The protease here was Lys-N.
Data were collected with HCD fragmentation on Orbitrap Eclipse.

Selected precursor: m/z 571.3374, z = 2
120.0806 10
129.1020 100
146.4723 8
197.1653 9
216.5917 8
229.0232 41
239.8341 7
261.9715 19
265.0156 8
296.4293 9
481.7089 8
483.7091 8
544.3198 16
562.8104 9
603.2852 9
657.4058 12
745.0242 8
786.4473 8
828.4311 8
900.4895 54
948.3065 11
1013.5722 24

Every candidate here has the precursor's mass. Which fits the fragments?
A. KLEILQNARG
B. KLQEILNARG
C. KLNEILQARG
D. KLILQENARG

The peptide is KLNEILQARG (C).

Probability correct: 99%
Fragment annotation:
y8: 900.4895
y9: 1013.5722
y5: 544.3198
y6: 657.4058
y7: 786.4473